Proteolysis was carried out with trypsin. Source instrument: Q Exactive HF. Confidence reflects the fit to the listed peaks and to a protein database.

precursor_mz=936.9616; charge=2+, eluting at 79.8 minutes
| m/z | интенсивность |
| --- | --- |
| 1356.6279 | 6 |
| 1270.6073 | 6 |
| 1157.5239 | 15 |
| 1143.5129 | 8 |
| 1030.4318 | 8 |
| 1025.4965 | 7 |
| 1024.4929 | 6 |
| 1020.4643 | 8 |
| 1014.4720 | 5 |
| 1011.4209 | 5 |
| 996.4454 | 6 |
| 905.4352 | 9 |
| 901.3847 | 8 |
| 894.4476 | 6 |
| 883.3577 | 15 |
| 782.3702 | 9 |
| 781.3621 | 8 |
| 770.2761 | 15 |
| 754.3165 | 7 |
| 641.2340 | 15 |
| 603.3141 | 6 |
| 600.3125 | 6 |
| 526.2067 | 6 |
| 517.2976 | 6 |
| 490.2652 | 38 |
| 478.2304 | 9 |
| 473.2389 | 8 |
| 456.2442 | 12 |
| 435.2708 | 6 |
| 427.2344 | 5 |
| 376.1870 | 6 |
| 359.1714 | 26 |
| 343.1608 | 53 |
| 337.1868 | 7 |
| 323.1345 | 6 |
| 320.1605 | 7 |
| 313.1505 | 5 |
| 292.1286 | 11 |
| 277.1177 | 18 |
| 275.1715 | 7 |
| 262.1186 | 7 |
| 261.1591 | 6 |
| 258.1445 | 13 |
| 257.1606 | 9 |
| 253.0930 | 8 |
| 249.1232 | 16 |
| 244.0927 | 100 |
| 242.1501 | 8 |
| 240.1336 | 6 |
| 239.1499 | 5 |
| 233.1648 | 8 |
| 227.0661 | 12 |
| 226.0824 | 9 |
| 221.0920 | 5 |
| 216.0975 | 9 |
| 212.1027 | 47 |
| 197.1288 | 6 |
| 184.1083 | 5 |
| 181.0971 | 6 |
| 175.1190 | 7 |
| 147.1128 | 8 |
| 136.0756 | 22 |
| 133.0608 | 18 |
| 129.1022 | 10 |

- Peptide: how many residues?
  It contains 15 residues.

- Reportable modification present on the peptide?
  Yes. The peptide carries the following: carbamidomethylation on C9.

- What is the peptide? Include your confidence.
  1) DQVLFIHDC[Carbamidomethyl]LDELQK - very strong, 99%

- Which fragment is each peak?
    244.0927 b2
  343.1608 b3
  1157.5239 y9
  258.1445 y2-17
  456.2442 b4
  227.0661 b2-17
  129.1022 y1-18
  216.0975 a2
  257.1606 y2-18
  226.0824 b2-18
  905.4352 y7
  1020.4643 y8
  147.1128 y1
  275.1715 y2
  1356.6279 b11
  526.2067 int(IHDC[Carbamidomethyl])
  603.3141 b5
  1270.6073 y10
  517.2976 y4
  427.2344 b7^2+

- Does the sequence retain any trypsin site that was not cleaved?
  None were missed.